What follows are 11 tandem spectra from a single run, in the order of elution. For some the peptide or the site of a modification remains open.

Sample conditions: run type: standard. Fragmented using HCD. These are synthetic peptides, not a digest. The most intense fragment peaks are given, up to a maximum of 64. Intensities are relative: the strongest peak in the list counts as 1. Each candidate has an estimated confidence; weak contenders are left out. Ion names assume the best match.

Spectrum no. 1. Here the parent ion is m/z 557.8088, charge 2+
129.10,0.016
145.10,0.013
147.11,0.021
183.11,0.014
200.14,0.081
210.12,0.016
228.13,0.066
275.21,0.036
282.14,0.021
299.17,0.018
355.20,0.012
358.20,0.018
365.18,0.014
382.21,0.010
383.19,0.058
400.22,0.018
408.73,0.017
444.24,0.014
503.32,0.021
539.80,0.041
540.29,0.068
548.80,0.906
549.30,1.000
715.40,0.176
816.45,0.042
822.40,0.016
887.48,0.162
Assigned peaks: 129.10 y1-H2O, 147.11 y1, 200.14 a2, 210.12 b2-H2O, 228.13 b2, 275.21 y2, 282.14 b3-NH3, 299.17 b3, 358.20 y6(2+), 382.21 b4-H2O, 383.19 b4-NH3, 400.22 b4, 408.73 y7(2+), 444.24 y8(2+), 503.32 y4, 548.80 parent-H2O(2+), 549.30 parent-NH3(2+), 715.40 y6, 816.45 y7, 822.40 b8-H2O, 887.48 y8
Candidate: QVATPDVEKK
Confidence: 0.99
Alternatives: none found

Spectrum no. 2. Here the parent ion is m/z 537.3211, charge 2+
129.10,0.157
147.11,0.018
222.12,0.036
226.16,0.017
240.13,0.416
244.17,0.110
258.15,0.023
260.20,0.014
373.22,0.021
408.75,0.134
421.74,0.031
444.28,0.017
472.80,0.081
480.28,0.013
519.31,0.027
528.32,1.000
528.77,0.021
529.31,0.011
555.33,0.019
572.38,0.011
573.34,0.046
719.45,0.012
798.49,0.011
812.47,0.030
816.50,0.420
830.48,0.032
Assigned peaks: 129.10 y1-H2O, 147.11 y1, 226.16 y2-H2O, 240.13 b2-H2O, 244.17 y2, 258.15 b2, 373.22 int(KPF), 408.75 y7(2+), 444.28 y4, 472.80 y8(2+), 528.32 parent-H2O(2+), 572.38 y5, 573.34 int(PFKSI), 719.45 y6, 798.49 y7-H2O, 812.47 b7-H2O, 816.50 y7, 830.48 b7
Candidate: EKPFKSIPK
Confidence: 0.99
Alternatives: none found

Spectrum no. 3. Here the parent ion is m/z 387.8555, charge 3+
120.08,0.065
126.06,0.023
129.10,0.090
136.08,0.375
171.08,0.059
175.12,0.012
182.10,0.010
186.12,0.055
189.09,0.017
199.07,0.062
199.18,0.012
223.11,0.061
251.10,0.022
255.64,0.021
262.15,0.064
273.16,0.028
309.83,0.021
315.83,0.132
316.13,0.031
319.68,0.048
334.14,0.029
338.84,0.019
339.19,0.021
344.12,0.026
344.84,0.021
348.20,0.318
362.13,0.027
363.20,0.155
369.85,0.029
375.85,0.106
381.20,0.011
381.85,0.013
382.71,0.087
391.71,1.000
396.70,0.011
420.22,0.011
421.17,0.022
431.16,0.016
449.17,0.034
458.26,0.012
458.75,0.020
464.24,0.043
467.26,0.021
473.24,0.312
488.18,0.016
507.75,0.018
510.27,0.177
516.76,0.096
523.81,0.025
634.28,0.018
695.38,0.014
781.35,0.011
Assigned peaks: 120.08 imm. F, 136.08 imm. Y, 175.12 y1, 182.10 y3(2+), 186.12 int(GK), 189.09 a2, 199.07 b2-H2O, 223.11 int(SY-CO), 251.10 int(SY), 255.64 y4(2+), 262.15 y2, 273.16 int(SGK), 315.83 y8(3+), 319.68 y5(2+), 339.19 y6-H2O(2+), 344.84 y9(3+), 348.20 y6(2+), 362.13 b3-H2O, 363.20 y3, 381.85 parent-H2O(3+), 382.71 y7-H2O(2+), 391.71 y7(2+), 420.22 int(SGKF), 449.17 b4-H2O, 464.24 y8-H2O(2+), 473.24 y8(2+), 507.75 y9-H2O(2+), 510.27 y4, 516.76 y9(2+), 634.28 b6-H2O, 695.38 y6, 781.35 b7-H2O
Candidate: ESYSGKFTSR
Confidence: 0.99
Alternatives: none found

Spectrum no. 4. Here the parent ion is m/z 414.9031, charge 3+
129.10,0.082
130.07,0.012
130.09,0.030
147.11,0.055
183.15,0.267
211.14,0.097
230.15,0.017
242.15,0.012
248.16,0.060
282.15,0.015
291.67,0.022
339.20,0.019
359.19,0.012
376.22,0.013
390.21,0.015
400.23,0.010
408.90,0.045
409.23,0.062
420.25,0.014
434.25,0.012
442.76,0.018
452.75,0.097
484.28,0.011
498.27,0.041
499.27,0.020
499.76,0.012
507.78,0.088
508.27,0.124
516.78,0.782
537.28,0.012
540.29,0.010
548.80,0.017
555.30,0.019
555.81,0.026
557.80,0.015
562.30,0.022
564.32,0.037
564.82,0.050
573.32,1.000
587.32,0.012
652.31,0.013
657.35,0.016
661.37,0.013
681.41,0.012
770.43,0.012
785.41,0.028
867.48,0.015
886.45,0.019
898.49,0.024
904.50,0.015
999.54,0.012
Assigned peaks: 129.10 y1-H2O, 130.09 y1-NH3, 147.11 y1, 183.15 a2, 211.14 b2, 230.15 y2-H2O, 242.15 int(LQ), 248.16 y2, 291.67 b5(2+), 339.20 b3, 359.19 y3-NH3, 376.22 y3, 400.23 y6-H2O(2+), 408.90 parent-H2O(3+), 409.23 y6(2+), 434.25 b7(2+), 452.75 y7(2+), 498.27 b8(2+), 507.78 y8-H2O(2+), 508.27 y8-NH3(2+), 516.78 y8(2+), 540.29 b9-NH3(2+), 548.80 b9(2+), 562.30 y4, 564.32 b5-H2O, 564.82 y9-NH3(2+), 573.32 y9(2+), 661.37 y5, 681.41 b6, 867.48 b7, 904.50 y7
Candidate: PLQSRVWQTK
Confidence: 0.99
Alternatives: none found

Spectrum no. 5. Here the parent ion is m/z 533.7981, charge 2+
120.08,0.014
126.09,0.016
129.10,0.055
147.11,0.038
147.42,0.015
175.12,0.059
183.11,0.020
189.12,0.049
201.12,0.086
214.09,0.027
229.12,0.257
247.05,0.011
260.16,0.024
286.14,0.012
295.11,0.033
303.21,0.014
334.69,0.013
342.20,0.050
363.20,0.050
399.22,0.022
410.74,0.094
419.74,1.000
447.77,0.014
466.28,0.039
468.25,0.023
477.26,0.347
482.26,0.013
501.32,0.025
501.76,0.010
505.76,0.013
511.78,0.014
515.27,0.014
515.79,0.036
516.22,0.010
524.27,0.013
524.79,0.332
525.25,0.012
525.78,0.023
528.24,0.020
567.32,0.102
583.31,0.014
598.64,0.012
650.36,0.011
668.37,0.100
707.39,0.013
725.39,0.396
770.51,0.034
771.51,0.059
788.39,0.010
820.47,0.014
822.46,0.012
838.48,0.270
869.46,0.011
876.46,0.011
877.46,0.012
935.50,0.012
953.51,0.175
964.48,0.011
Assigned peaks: 175.12 y1, 201.12 a2, 229.12 b2, 286.14 int(DLG), 303.21 y2, 334.69 y5(2+), 342.20 b3, 363.20 y6(2+), 399.22 b4, 410.74 y7-H2O(2+), 419.74 y7(2+), 466.28 y3, 468.25 y8-H2O(2+), 477.26 y8(2+), 482.26 b5-H2O, 524.79 parent-H2O(2+), 567.32 y4, 583.31 b6-H2O, 650.36 y5-H2O, 668.37 y5, 707.39 y6-H2O, 725.39 y6, 820.47 y7-H2O, 838.48 y7, 935.50 y8-H2O, 953.51 y8
Candidate: IDLGTTYKR
Confidence: 0.99
Alternatives: none found

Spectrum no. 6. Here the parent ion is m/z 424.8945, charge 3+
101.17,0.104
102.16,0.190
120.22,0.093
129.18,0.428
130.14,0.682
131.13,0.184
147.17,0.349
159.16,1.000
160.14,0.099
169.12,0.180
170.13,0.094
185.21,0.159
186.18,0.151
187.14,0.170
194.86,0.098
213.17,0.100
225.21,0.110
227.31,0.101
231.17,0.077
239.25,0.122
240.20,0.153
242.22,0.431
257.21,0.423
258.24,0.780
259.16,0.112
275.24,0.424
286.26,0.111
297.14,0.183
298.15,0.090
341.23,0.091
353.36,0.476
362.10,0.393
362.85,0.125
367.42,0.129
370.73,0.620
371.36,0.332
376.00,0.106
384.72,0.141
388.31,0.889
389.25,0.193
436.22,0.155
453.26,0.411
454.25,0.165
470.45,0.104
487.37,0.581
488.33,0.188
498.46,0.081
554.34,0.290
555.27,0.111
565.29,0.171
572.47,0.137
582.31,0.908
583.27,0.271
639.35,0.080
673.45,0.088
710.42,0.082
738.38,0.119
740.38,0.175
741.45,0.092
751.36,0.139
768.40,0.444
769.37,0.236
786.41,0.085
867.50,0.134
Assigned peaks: 555.27 b9-NH3(2+)
Candidate: EGQREWVIQK
Confidence: 0.60
Alternatives: something else (confidence 0.40)

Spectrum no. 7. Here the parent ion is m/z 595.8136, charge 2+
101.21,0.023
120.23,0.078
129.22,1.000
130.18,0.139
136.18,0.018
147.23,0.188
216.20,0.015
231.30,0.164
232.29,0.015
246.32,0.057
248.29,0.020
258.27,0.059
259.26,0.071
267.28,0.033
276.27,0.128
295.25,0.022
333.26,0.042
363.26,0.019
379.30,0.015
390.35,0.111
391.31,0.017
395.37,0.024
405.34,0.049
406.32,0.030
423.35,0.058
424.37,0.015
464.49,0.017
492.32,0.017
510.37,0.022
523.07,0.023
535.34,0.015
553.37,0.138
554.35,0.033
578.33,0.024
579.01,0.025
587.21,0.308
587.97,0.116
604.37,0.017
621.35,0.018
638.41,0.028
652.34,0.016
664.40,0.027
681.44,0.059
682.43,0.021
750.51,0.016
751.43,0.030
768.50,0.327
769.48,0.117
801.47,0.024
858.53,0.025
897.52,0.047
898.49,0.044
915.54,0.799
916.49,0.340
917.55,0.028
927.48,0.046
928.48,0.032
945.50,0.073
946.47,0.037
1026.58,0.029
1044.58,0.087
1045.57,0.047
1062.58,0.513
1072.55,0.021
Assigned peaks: -
Candidate: KFFSQYGSVK
Confidence: 0.60
Alternatives: something else (confidence 0.40)

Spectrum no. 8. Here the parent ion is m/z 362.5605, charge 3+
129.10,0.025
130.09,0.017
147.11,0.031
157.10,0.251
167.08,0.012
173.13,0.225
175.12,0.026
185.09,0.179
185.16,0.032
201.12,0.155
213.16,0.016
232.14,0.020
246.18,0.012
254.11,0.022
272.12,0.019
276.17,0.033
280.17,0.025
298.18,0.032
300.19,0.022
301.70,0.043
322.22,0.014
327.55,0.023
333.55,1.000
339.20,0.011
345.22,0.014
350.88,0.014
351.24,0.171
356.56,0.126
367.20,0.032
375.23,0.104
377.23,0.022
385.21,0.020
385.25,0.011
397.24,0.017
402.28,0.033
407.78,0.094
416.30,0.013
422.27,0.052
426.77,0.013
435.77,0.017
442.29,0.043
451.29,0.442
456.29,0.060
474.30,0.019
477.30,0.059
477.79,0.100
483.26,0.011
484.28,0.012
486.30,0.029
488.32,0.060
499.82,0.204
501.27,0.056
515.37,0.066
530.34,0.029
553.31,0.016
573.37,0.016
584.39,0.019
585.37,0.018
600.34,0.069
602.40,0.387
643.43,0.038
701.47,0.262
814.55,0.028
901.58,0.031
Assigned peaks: 129.10 y1-H2O, 130.09 y1-NH3, 147.11 y1, 157.10 a2, 167.08 b2-H2O, 173.13 int(SL-CO), 185.09 b2, 185.16 int(LV-CO), 201.12 int(SL), 213.16 int(LV), 246.18 y2, 254.11 b3-H2O, 272.12 b3, 280.17 int(PSL-H2O), 298.18 int(PSL), 300.19 int(SLV), 301.70 y5(2+), 333.55 y9(3+), 351.24 y6(2+), 356.56 parent-H2O(3+), 367.20 b4-H2O, 385.21 b4, 385.25 y3-NH3, 397.24 int(PSLV), 402.28 y3, 407.78 y7(2+), 442.29 y8-H2O(2+), 451.29 y8(2+), 484.28 b5, 499.82 y9(2+), 515.37 y4, 584.39 y5-H2O, 585.37 y5-NH3, 602.40 y5, 701.47 y6, 814.55 y7, 901.58 y8
Candidate: SPSLVSLRVK
Confidence: 0.99
Alternatives: none found

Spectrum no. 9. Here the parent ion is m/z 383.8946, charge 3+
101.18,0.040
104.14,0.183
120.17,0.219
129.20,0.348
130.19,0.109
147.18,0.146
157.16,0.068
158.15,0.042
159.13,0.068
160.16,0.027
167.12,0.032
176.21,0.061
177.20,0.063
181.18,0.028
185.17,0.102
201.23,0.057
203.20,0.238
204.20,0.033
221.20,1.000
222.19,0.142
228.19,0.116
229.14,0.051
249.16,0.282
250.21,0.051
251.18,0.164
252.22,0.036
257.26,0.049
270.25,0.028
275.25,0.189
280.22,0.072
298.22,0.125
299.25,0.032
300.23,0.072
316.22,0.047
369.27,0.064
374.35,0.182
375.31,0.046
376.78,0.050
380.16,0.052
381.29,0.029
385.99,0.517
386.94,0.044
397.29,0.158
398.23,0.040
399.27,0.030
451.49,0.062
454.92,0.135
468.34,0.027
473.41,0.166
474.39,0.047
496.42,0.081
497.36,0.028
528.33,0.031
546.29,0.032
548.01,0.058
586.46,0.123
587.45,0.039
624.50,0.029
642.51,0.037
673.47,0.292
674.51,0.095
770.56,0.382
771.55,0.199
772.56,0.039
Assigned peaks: 380.16 b3, 673.47 y6
Candidate: TFMPSLVVKK
Confidence: 0.60
Alternatives: something else (confidence 0.40)

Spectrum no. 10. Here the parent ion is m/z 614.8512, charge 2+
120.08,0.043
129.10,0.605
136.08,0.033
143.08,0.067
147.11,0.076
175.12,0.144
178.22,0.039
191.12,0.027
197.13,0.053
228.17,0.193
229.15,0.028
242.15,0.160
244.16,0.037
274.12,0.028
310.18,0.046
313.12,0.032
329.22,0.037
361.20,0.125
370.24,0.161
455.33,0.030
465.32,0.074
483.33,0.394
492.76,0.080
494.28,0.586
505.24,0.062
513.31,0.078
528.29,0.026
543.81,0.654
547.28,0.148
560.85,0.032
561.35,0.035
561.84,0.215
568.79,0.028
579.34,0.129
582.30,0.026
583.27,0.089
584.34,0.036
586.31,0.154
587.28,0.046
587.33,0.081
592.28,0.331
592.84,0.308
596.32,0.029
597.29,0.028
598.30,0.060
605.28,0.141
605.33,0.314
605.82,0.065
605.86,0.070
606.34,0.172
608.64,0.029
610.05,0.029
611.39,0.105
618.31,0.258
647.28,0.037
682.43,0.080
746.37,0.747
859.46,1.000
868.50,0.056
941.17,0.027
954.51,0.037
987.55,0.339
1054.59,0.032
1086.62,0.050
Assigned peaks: 143.08 b2, 175.12 y1, 228.17 int(VK), 242.15 b3, 361.20 y2, 370.24 b4, 455.33 a5, 465.32 b5-H2O, 483.33 b5, 494.28 y7(2+), 543.81 y8(2+), 547.28 y3, 579.34 y9(2+), 611.39 b6, 618.31 y4, 682.43 b7, 746.37 y5, 859.46 y6, 868.50 b8, 987.55 y7, 1054.59 b9, 1086.62 y8
Candidate: AAVKIQAWWR
Confidence: 0.99
Alternatives: none found

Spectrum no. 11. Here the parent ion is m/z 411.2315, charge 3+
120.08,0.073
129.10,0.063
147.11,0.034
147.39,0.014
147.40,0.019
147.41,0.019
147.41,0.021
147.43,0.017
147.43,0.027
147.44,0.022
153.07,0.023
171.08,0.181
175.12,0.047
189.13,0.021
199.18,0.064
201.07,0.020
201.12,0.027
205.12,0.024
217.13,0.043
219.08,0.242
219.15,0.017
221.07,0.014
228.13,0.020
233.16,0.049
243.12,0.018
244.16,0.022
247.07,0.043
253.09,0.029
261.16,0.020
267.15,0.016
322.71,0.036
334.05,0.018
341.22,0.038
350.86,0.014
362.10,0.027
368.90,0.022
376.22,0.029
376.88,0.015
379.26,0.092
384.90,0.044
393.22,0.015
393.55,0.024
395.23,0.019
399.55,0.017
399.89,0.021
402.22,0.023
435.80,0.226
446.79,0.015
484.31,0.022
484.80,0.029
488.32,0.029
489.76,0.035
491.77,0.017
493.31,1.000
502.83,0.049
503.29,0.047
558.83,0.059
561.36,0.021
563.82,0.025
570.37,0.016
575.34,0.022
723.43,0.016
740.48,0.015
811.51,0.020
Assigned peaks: 175.12 y1, 201.12 int(SL), 219.08 a2, 247.07 b2, 322.71 y5(2+), 362.10 b3, 379.26 y6(2+), 435.80 y7(2+), 484.31 y8-H2O(2+), 484.80 y8-NH3(2+), 488.32 y4, 493.31 y8(2+), 558.83 y9(2+), 740.48 y6-NH3
Candidate: DMDILRSLIR
Confidence: 0.99
Alternatives: none found